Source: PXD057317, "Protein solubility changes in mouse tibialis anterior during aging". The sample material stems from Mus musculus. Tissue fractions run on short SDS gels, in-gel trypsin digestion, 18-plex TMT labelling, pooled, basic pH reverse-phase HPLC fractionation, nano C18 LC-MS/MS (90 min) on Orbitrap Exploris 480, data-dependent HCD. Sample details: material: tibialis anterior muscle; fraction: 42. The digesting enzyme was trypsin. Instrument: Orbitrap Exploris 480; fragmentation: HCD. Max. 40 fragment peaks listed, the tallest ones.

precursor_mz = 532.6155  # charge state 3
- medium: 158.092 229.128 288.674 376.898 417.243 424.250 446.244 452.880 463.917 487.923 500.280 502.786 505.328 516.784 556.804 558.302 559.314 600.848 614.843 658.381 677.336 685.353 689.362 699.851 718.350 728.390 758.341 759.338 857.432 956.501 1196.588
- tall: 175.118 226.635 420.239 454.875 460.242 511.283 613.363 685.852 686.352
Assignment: [+304.2071]-DRVEDLM[+15.9949]LER (99%)
Modifications: a TMTpro tag on the N-terminus and oxidation on M7
Elemental formula: C60[13C]7H115N17[15N]2O23S
Monoisotopic mass: 1594.8309 Da
Precursor error: -3.9 ppm
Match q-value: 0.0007
Protein: Laminin subunit beta-1 (Lamb1, P02469)
Position in protein: 1354-1363
Protein's organism: Mus musculus
Observed mass: 1594.825 Da
Order not shown by the fragments: V3-D5, L8-E9
Fragment assignments:
y1-NH3: 158.09
y1: 175.12
b2++: 288.67
y3: 417.24
b1: 420.24
b5++: 460.24
y4-CH4SO: 500.28
parent-CH4SO+++: 511.28
b6++: 516.78
b2-NH3: 559.31
y5-CH4SO: 613.36
b3-NH3: 658.38
y6-CH4SO: 728.39
y7-CH4SO: 857.43
y8-CH4SO: 956.50